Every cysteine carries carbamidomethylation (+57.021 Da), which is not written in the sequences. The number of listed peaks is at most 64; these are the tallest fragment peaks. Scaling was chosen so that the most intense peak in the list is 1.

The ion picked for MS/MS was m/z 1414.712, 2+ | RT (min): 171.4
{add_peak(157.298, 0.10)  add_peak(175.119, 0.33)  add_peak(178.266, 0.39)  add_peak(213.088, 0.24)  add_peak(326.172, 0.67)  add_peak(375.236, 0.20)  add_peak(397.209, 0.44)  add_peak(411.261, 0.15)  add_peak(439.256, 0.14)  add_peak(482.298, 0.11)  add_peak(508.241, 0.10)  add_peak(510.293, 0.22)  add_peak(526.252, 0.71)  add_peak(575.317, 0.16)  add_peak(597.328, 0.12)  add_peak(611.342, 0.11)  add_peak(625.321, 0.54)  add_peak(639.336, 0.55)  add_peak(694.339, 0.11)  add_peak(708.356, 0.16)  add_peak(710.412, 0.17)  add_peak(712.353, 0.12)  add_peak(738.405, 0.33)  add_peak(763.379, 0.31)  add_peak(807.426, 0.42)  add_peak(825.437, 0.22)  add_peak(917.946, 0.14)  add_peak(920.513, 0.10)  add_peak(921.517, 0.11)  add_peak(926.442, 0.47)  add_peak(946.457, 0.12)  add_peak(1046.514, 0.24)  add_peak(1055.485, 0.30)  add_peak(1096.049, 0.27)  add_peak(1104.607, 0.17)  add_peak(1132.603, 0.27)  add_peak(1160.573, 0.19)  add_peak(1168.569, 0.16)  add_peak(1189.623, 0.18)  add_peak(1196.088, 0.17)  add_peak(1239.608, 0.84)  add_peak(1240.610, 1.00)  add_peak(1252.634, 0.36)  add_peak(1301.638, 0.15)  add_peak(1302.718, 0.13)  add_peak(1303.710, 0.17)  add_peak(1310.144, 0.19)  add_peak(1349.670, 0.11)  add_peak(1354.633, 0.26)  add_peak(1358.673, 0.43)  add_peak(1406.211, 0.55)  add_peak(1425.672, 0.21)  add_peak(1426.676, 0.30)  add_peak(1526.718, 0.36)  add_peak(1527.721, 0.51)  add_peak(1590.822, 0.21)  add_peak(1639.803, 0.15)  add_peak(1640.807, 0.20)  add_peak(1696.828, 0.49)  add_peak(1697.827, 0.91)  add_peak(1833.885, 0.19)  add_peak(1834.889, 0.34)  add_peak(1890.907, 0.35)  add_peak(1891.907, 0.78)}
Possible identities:
1) IPDLAEVSIGHGLTADALEYGMAETVR (almost certain)
Mods: none
Chemical formula: C123H198N32O42S
Monoisotopic mass: 2827.4062 Da
Cleavages seen: 21 of 26
Observed mass: 2827.409 Da
Annotation: 1240.610 y11+ isotope, 1697.827 y16+ isotope, 1239.608 y11+, 1891.907 y18+ isotope, 526.252 internal-PDLAE, 326.172 b3+, 639.336 b6+, 1406.211 prec-NH3++, 625.321 internal-PDLAEV, 1527.721 y14+ isotope, 1696.828 y16+, 926.442 y8+, 397.209 internal-PDLA, 807.426 b8-H2O+, 1526.718 y14+, 1890.907 y18+, 1834.889 y17+ isotope, 738.405 b7+, 175.119 y1+, 763.379 y7+, 1426.676 y13+ isotope, 1055.485 y9+, 1132.603 b11+, 1354.633 y12+, 213.088 internal-PD, 510.293 b5+, 825.437 b8+, 1425.672 y13+, 1640.807 y15+ isotope, 375.236 y3+, 1833.885 y17+, 1189.623 b12+, 710.412 a7+, 1104.607 a11+, 1303.710 b13+ isotope, 1168.569 y10+, 575.317 y5+, 411.261 a4+, 1639.803 y15+, 439.256 b4+, 1302.718 b13+, 921.517 b9-H2O+ isotope, 1349.670 y26-NH3++, 611.342 a6+, 482.298 a5+, 920.513 b9-H2O+

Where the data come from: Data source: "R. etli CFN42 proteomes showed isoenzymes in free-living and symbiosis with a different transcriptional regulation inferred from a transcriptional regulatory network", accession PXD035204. Organism of origin: Rhizobium etli CFN 42. The peptides come from proteins digested with trypsin. Instrument: LTQ, HCD.